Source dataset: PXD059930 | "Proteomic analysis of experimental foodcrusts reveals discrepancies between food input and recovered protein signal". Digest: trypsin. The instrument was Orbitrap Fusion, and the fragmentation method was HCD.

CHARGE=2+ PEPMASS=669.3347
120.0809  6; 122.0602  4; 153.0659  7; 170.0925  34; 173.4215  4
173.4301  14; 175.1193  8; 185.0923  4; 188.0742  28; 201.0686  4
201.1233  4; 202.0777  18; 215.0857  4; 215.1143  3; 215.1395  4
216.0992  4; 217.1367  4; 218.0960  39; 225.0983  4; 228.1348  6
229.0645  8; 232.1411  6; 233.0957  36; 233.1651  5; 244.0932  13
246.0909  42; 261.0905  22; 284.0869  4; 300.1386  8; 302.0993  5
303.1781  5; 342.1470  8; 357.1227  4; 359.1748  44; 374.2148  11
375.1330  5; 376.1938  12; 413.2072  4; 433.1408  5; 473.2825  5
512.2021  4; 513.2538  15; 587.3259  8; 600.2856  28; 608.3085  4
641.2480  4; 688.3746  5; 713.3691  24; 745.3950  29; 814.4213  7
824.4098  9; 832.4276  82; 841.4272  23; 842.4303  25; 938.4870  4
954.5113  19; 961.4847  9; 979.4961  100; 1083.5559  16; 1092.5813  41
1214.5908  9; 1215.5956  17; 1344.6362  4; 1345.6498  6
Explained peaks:
175.1193 → y1
232.1411 → y2
303.1781 → y3
374.2148 → y4
473.2825 → y5
587.3259 → y6
688.3746 → y7
745.3950 → y8
832.4276 → y9
979.4961 → y10
1092.5813 → y11
246.0909 → b2
359.1748 → b3
215.1143 → y2-NH3
814.4213 → y9-H2O
961.4847 → y10-H2O
229.0645 → b2-NH3
342.1470 → b3-NH3
218.0960 → a2
216.0992 → internal TN
120.0809 → immonium F
Candidates, best first:
  NMLFSGTNVAAGR 99%
Mods: none | Bond coverage: 11 of 12 | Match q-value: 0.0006 | Protein's organism: Salmo salar | Neutral mass: 1336.655 Da
Probable co-eluting peptide: MEGDLNEMEIQLSHSNR [z=3] - b2 261.0905, y3 376.1938, b4 433.1408, y4 513.2538, y5 600.2856, y6 713.3691, y7 841.4272, y8 954.5113, y9 1083.5559, y10 1214.5908